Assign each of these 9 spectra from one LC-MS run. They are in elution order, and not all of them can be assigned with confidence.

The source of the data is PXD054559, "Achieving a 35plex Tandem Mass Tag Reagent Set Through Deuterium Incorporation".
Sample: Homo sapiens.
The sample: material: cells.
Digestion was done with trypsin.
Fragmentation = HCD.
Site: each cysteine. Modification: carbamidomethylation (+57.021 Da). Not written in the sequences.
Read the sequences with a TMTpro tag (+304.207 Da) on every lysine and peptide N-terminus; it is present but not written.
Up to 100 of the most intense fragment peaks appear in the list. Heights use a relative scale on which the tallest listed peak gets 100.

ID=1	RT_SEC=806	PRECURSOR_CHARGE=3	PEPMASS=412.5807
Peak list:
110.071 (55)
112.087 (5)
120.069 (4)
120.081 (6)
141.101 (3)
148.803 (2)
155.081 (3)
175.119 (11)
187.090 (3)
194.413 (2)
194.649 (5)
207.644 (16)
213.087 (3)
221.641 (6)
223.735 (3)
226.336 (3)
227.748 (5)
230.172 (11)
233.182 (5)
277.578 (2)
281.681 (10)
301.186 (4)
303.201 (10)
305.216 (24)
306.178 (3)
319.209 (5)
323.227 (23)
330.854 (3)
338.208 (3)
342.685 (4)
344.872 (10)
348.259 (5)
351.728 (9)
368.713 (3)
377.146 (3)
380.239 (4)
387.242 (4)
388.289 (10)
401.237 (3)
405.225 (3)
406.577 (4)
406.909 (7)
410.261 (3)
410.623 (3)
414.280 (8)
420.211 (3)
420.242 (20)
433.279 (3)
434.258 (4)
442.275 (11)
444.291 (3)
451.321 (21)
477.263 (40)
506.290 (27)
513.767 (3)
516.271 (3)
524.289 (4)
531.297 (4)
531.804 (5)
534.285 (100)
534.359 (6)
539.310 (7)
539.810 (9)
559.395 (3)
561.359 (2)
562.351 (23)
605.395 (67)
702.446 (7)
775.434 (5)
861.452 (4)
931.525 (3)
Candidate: DGGPAT(-h2o)K
Confidence in the match: 90%
Competing matches: none
Error: +2.9 ppm | Protein match: SWI/SNF complex subunit SMARCC1 (SMARCC1, Q92922)
Matched peaks: int. GP at 155.081, y3++ at 303.201, whole tag at 305.216, y4++ at 351.728, y5++ at 380.239, precursor-H2O+++ at 406.577, b1 at 420.242, y1 at 451.321, b2 at 477.263, a3 at 506.290, b3-H2O at 516.271, b3 at 534.285, y2 at 534.359, y3 at 605.395, y4 at 702.446

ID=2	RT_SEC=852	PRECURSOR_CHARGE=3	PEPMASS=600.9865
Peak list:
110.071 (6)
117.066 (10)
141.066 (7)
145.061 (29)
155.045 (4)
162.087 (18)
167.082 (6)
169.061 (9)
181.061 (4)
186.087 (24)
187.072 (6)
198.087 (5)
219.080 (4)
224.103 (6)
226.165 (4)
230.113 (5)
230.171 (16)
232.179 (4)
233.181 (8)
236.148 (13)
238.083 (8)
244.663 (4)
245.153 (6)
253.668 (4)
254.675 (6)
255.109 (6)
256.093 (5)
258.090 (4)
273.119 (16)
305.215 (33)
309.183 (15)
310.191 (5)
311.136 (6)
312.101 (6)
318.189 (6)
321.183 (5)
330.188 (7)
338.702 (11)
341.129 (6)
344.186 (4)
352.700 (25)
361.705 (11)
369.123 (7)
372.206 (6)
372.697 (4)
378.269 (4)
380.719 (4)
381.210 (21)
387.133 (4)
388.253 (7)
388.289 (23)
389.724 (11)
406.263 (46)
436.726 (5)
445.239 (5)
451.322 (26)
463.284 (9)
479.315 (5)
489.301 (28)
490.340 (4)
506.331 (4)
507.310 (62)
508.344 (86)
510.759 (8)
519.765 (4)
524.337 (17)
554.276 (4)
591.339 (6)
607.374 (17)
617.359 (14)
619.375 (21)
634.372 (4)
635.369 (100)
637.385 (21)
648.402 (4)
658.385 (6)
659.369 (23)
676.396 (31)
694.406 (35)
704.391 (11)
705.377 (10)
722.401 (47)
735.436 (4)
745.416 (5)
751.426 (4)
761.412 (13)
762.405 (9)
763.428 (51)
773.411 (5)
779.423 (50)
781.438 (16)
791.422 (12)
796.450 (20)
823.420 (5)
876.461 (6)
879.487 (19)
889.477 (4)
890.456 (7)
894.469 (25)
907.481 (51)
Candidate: not identified

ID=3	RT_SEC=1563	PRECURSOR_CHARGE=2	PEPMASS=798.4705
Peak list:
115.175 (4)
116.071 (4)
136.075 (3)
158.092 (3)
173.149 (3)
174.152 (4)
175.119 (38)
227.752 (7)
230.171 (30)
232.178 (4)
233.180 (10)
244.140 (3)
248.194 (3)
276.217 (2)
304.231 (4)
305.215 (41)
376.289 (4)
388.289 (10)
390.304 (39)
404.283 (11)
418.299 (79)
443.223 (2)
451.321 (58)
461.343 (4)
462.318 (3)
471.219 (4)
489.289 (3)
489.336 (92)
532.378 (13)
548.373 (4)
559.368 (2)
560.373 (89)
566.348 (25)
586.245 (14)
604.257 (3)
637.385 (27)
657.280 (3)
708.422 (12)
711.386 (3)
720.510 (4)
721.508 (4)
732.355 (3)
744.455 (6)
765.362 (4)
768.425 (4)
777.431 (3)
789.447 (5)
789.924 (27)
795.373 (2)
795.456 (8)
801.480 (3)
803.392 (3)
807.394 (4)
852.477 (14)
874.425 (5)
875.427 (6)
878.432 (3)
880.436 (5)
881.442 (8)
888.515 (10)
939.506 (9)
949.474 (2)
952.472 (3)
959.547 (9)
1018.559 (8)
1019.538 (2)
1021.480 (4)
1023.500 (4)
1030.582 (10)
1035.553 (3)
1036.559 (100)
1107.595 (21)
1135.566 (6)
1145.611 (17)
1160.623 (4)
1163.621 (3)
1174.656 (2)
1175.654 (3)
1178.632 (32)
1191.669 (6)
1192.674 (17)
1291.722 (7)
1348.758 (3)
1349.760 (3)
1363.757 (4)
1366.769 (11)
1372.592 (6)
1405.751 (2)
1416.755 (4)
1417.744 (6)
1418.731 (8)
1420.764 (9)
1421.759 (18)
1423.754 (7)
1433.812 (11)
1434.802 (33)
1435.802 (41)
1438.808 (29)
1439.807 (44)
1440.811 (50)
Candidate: IAAPSGSAADK
Confidence in the match: 99%
Competing matches: none
Error: +5.6 ppm | Protein match: Bifunctional purine biosynthesis protein ATIC (ATIC, P31939)
Matched peaks: whole tag at 305.215, a1 at 390.304, b1 at 418.299, y1 at 451.321, a2 at 461.343, int. PSGSAA at 471.219, b2 at 489.336, a3 at 532.378, b3 at 560.373, y2 at 566.348, y3 at 637.385, y4 at 708.422, b5 at 744.455, y5 at 795.456, b6 at 801.480, y6 at 852.477, b7 at 888.515, y7 at 939.506, b8 at 959.547, y8-H2O at 1018.559, y8-NH3 at 1019.538, b9 at 1030.582, y8 at 1036.559, y9 at 1107.595, b10 at 1145.611, y10-H2O at 1160.623, y10 at 1178.632

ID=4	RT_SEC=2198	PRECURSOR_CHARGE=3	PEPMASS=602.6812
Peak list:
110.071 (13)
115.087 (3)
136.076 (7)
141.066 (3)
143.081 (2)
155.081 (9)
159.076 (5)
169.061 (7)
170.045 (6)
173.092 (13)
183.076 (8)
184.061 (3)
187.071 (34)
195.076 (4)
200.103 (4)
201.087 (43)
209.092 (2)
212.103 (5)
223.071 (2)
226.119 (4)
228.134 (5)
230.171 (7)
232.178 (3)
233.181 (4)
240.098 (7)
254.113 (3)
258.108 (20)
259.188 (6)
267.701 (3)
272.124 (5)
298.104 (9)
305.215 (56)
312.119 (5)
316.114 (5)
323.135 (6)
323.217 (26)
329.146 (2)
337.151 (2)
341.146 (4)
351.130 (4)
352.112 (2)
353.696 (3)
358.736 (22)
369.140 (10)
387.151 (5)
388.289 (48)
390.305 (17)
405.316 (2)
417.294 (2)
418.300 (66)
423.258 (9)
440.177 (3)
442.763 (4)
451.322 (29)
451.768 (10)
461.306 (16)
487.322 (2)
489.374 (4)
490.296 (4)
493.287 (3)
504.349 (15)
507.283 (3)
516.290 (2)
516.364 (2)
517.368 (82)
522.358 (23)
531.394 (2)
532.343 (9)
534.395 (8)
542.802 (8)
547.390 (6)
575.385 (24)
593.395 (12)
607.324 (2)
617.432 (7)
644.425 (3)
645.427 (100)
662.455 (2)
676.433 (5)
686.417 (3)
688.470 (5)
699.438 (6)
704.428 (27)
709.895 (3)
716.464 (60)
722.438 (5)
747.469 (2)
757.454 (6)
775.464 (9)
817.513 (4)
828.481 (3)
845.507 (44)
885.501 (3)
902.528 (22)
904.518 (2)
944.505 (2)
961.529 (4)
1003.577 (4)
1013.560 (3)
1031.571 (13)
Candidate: IVQAEGEAE(-h2o)AAK
Confidence in the match: 85%
Competing matches: something unlisted [15%]
Error: +2.1 ppm | Protein match: Prohibitin-2 (PHB2, Q99623)
Matched peaks: int. AA-CO at 115.087, int. AA at 143.081, int. AE(-h2o)-CO at 155.081, int. EG-CO at 159.076, int. EG-H2O at 169.061, int. AE-CO at 173.092, int. AE(-h2o) at 183.076, int. EG at 187.071, int. QA at 200.103, int. AE at 201.087, int. VQ at 228.134, int. AEG-H2O at 240.098, int. AE(-h2o)A at 254.113, int. AEG at 258.108, int. EGE-H2O at 298.104, whole tag at 305.215, int. EAE(-h2o) at 312.119, int. EGE at 316.114, int. QAE at 329.146, int. GEAE(-h2o) at 369.140, int. AEGE at 387.151, a1 at 390.305, b1 at 418.300, y1 at 451.322, a2 at 489.374, y2-H2O at 504.349, b2 at 517.368, y2 at 522.358, y3-H2O at 575.385, y3 at 593.395, a3 at 617.432, b3 at 645.427, y4-H2O at 686.417, a4 at 688.470, b4-NH3 at 699.438, y4 at 704.428, b4 at 716.464, y5-H2O at 757.454, y5 at 775.464, a5 at 817.513, b5-NH3 at 828.481, b5 at 845.507, b6-NH3 at 885.501, b6 at 902.528, y7-NH3 at 944.505, y7 at 961.529, a7 at 1003.577, b7-H2O at 1013.560, b7 at 1031.571

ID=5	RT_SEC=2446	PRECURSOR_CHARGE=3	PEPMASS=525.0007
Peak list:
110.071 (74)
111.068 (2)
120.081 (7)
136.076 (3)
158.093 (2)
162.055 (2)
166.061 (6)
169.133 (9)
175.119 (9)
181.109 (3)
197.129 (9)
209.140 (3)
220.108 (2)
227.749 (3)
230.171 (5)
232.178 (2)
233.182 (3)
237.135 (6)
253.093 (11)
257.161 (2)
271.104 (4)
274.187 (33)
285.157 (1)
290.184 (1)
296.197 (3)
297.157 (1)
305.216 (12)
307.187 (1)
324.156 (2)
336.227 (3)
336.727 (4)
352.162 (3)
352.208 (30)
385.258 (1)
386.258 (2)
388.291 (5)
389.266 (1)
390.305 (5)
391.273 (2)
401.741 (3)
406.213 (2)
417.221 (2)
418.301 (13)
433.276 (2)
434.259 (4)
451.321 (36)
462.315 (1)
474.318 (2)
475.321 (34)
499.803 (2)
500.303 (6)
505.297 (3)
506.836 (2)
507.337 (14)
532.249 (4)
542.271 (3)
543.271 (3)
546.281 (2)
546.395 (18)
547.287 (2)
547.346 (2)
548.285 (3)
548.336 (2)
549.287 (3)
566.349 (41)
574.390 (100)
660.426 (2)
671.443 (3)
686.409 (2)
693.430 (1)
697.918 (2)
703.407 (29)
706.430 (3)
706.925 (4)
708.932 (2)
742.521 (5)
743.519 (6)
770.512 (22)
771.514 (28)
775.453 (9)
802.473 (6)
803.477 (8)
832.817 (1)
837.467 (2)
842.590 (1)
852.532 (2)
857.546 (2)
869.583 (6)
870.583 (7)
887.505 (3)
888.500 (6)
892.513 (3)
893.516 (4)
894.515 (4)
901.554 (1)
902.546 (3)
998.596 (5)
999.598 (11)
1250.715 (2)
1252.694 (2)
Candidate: LGVPVVHDK picked at isotope +1
Confidence in the match: 99%
Competing matches: none
Protein match: Microtubule cross-linking factor 2 (MTCL2, O94964)
Matched peaks: imm. H at 110.071, int. VP-CO at 169.133, int. VP at 197.129, int. VH-CO at 209.140, int. VH at 237.135, int. HD at 253.093, int. VPV at 296.197, whole tag at 305.216, int. VHD at 352.162, y3++ at 352.208, a1 at 390.305, y4++ at 401.741, b1 at 418.301, y1 at 451.321, b2 at 475.321, y6++ at 499.803, y6++ iso1 at 500.303, a3 at 546.395, int. PVVHD at 548.285, y2-H2O at 548.336, int. PVVHD iso1 at 549.287, y2 at 566.349, b3 at 574.390, b4 at 671.443, y3 at 703.407, a5 at 742.521, a5 iso1 at 743.519, b5 at 770.512, b5 iso1 at 771.514, y4 at 802.473, y4 iso1 at 803.477, b6 at 869.583, b6 iso1 at 870.583, y5 at 901.554, y6 at 998.596, y6 iso1 at 999.598

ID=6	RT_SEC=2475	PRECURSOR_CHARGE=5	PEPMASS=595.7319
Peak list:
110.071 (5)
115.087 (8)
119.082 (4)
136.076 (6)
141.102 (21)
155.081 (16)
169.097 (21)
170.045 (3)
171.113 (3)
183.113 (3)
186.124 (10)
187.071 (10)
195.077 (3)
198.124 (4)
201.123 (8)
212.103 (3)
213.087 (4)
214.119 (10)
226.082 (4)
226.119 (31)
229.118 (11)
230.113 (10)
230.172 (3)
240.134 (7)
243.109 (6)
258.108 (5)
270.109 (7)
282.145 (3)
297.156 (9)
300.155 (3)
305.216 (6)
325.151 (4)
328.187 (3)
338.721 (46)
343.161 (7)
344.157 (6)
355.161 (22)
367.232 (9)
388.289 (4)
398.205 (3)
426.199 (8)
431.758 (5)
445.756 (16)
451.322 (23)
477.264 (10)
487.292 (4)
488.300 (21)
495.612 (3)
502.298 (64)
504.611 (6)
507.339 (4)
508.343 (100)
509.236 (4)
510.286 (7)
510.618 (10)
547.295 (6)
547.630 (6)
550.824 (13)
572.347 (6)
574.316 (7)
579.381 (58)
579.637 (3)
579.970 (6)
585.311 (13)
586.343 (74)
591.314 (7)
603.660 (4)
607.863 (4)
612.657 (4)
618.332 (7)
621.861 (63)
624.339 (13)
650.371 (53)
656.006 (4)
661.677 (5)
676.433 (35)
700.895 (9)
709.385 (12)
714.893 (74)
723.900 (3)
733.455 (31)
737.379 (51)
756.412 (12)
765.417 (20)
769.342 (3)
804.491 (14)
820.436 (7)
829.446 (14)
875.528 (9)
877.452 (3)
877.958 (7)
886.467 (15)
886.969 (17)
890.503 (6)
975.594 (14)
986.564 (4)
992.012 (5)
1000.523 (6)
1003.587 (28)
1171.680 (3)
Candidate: RVENSIPAAGETQNVEVAAGPAGK picked at isotope +1
Confidence in the match: 99%
Competing matches: none
Protein match: Spliceosome associated factor 3, U4/U6 recycling protein (SART3, Q15020)
Matched peaks: int. PA-CO at 141.102, int. GP at 155.081, int. PA at 169.097, int. VA at 171.113, int. SI-H2O at 183.113, int. NV-CO at 186.124, int. GE at 187.071, int. SI at 201.123, int. TQ-H2O at 212.103, int. NV at 214.119, int. AGP at 226.119, int. VE at 229.118, int. TQ at 230.113, int. PAA at 240.134, int. QN at 243.109, int. AGE at 258.108, int. EVA-H2O at 282.145, int. PAAG at 297.156, int. EVA at 300.155, whole tag at 305.216, int. VEN-H2O at 325.151, int. VEV at 328.187, y4++ at 338.721, int. VEN at 343.161, int. TQN at 344.157, y5++ at 367.232, int. PAAGE at 426.199, b5++ at 445.756, y1 at 451.322, b6++ at 502.298, y2 at 508.343, b7++ at 550.824, y3 at 579.381, b8++ at 586.343, b9++ at 621.861, b10++ at 650.371, y4 at 676.433, b11++ at 714.893, y5 at 733.455, b12-H2O++ at 756.412, b12++ at 765.417, y6 at 804.491, b13-H2O++ at 820.436, b13++ at 829.446, y7 at 875.528, b14-NH3++ at 877.958, b14++ at 886.467, b14++ iso1 at 886.969, b5 at 890.503, a6 at 975.594, b6-NH3 at 986.564, b16-NH3++ at 992.012, b16++ at 1000.523, b6 at 1003.587, b8 at 1171.680

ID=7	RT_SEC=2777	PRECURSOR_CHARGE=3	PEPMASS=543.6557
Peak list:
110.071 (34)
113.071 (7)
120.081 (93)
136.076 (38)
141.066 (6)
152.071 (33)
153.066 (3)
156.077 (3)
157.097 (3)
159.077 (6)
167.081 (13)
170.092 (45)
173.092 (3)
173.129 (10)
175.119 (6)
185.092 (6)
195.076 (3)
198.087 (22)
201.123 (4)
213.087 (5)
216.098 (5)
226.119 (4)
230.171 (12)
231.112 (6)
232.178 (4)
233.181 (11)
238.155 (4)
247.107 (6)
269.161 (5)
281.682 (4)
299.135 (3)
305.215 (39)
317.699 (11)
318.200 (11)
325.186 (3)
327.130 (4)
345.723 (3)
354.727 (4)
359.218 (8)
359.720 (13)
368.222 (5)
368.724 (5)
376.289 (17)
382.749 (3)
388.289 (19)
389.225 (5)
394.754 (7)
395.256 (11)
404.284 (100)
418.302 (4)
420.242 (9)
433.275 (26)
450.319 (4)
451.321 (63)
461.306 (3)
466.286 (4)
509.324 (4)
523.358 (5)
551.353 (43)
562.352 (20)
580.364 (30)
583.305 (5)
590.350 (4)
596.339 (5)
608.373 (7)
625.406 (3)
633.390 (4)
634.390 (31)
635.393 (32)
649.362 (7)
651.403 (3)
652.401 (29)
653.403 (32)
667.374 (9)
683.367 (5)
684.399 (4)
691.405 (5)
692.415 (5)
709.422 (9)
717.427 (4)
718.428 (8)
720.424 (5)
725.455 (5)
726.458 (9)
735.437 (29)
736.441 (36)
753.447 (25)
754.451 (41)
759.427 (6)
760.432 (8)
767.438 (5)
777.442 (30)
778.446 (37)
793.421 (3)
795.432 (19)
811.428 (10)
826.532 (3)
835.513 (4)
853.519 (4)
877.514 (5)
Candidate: unidentified

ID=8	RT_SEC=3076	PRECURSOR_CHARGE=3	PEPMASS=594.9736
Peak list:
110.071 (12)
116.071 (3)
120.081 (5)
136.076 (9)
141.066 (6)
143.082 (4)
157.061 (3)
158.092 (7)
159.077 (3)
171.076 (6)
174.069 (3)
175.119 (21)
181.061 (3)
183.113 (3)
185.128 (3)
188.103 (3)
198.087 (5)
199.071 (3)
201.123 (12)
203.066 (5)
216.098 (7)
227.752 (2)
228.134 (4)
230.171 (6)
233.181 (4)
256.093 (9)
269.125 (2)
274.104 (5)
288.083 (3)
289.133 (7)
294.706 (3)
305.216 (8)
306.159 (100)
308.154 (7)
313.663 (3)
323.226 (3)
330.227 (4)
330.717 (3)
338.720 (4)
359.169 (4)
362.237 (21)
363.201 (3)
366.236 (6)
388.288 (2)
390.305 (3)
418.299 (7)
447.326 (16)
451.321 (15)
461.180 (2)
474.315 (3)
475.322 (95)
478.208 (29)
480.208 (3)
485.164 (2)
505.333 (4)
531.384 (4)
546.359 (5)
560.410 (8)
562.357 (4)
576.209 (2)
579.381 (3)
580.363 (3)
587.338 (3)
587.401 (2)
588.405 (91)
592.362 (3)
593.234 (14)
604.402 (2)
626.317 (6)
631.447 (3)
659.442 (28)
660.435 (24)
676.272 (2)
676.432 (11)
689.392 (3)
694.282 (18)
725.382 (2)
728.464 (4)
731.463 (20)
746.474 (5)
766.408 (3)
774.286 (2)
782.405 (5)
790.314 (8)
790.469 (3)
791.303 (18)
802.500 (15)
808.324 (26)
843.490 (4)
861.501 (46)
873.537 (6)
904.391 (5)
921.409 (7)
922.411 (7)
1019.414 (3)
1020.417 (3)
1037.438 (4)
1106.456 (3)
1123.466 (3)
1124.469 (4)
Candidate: GLLASDLNTDGDMR picked at isotope +1
Confidence in the match: 99%
Competing matches: none
Protein match: Transcriptional repressor p66-alpha (GATAD2A, Q86YP4)
Matched peaks: int. AS-H2O at 141.066, y1-NH3 at 158.092, int. AS at 159.077, y1 at 175.119, int. LA at 185.128, int. NT-CO at 188.103, int. NT-H2O at 198.087, int. SD at 203.066, int. NT at 216.098, int. LN at 228.134, int. ASD-H2O at 256.093, int. ASD at 274.104, int. DGD at 288.083, y2-NH3 at 289.133, whole tag at 305.216, y2 at 306.159, b1 at 362.237, a2 at 447.326, y4-NH3 at 461.180, b2 at 475.322, y4 at 478.208, a3 at 560.410, y5-NH3 at 576.209, b3 at 588.405, y5 at 593.234, a4 at 631.447, b4 at 659.442, y6-H2O at 676.272, y6 at 694.282, b5-H2O at 728.464, b5 at 746.474, y7-H2O at 790.314, y7-NH3 at 791.303, y7 at 808.324, b6-H2O at 843.490, b6 at 861.501, y8-NH3 at 904.391, y8 at 921.409, y8 iso1 at 922.411, y9-NH3 at 1019.414, y9-NH3 iso1 at 1020.417, y10 at 1123.466, y10 iso1 at 1124.469

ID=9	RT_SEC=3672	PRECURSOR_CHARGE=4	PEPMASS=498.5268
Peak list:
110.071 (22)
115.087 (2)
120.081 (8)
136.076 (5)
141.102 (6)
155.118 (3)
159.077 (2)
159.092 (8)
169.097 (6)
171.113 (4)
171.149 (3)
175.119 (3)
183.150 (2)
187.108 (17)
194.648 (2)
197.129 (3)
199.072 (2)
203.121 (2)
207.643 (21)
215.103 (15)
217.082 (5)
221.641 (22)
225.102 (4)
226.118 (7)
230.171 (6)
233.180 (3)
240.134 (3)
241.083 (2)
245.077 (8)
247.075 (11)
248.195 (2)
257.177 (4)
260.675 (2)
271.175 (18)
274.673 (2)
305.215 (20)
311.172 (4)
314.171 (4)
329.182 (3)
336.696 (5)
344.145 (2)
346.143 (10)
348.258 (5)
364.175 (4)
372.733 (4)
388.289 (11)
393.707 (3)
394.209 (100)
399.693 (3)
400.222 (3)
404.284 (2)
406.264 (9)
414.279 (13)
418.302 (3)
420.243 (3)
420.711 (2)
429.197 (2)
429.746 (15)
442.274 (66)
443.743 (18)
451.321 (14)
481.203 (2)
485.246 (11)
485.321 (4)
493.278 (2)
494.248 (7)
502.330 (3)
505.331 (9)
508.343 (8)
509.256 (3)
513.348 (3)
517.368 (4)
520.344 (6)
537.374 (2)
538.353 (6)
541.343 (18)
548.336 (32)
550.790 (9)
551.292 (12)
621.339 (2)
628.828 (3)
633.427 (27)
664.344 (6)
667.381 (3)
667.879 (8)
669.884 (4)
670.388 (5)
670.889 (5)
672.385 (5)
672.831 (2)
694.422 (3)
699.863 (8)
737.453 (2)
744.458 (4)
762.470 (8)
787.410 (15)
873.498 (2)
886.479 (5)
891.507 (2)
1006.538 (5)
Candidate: HVMDVVDEELS(-h2o)K
Confidence in the match: 90%
Competing matches: none
Error: +4.5 ppm | Protein match: Lon protease homolog, mitochondrial (LONP1, P36776)
Matched peaks: imm. H at 110.071, int. DV-CO at 187.108, int. DV at 215.103, int. DE-CO at 217.082, b1++ at 221.641, int. DE at 245.077, int. MD at 247.075, y2++ at 260.675, b2++ at 271.175, whole tag at 305.215, int. DVV at 314.171, b3++ at 336.696, int. VDE at 344.145, int. VMD at 346.143, y4-H2O++ at 372.733, b4++ at 394.209, a1 at 414.279, int. DVVD at 429.197, b1 at 442.274, b5++ at 443.743, y1 at 451.321, b6++ at 493.278, y2-H2O at 502.330, a2 at 513.348, y2 at 520.344, b2 at 541.343, b7++ at 550.790, b7++ iso1 at 551.292, y3 at 633.427, b3 at 672.385, y4-H2O at 744.458, y4 at 762.470, b4 at 787.410, y5-H2O at 873.498, b5 at 886.479, y5 at 891.507, y6 at 1006.538